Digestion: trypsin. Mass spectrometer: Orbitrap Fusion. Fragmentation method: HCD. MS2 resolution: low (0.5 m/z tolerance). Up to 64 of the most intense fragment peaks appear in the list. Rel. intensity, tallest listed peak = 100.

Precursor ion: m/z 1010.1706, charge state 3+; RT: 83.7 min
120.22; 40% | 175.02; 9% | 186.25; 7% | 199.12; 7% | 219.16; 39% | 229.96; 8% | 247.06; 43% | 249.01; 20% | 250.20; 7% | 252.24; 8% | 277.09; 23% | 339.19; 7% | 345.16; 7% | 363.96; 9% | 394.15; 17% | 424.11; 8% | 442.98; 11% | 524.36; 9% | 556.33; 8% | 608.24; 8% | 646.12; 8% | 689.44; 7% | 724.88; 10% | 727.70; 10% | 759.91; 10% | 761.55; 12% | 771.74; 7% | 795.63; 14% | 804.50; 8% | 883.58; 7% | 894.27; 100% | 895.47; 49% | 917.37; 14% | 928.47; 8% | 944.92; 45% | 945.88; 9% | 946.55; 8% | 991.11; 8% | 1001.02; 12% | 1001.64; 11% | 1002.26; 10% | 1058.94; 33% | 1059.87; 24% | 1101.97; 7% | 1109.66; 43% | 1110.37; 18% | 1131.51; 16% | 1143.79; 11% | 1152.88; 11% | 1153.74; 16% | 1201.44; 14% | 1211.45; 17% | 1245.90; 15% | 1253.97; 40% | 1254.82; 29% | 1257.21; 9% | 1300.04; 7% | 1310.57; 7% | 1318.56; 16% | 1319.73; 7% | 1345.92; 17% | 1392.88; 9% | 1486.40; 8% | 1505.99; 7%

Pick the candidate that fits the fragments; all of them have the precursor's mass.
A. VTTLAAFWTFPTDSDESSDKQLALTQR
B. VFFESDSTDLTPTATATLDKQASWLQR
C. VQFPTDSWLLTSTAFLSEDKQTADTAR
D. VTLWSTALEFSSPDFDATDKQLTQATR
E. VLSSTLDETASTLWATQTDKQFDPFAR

VFFESDSTDLTPTATATLDKQASWLQR, choice B.

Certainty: 99%
Ion assignments:
120.22	immonium F
175.02	y1
219.16	a2
247.06	b2
345.16	y5++
394.15	b3
689.44	y5
894.27	y16++
944.92	y17++
1001.02	y18++
1058.94	y19++
1131.51	y9
1152.88	y21++
1253.97	y23++
1318.56	y24++